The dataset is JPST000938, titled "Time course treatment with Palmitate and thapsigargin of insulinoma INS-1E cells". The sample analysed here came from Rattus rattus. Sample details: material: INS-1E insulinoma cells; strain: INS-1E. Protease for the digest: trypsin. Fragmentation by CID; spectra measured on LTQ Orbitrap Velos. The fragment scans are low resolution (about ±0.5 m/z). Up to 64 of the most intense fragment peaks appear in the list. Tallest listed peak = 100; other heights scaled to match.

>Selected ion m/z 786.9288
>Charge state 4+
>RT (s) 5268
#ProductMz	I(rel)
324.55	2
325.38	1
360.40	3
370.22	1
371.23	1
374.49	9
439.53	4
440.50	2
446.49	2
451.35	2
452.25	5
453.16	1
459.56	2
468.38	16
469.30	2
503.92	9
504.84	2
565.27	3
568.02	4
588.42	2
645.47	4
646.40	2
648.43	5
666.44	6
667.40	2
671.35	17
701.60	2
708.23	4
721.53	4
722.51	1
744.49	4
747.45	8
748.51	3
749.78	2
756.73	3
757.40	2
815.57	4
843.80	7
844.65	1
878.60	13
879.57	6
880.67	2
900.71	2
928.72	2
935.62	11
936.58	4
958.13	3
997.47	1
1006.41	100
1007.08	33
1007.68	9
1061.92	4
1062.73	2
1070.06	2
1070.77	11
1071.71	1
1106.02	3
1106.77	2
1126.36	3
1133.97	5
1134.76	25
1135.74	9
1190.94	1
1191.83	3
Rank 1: [iTRAQ8plex]-M[Oxidation]LTVLGAQPDLLSAEDLELAVGHLYR
Match probability: 99%
Molecular formula: C133[13C]7H230N35[15N]O43S
Explained intensity: 65%
Cleavages seen: 13 of 25
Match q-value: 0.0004
Residues the ladder does not order: V4-L5, P9-E18, L24-R26
Marked peaks: 451.35 (y3); 452.25 (b1); 453.16 (b1 iso1); 468.38 (b6++); 503.92 (b7++); 565.27 (b2); 588.42 (y4); 645.47 (y5); 646.40 (y5 iso1); 648.43 (b3-H2O); 666.44 (b3); 667.40 (b3 iso1); 671.35 (y18+++); 744.49 (y6); 747.45 (b4-H2O); 748.51 (b4-H2O iso1); 815.57 (y7); 878.60 (b5); 879.57 (b5 iso1); 928.72 (y8); 935.62 (b6); 936.58 (b6 iso1); 1006.41 (y18++); 1070.06 (y19++); 1134.76 (b8); 1135.74 (b8 iso1)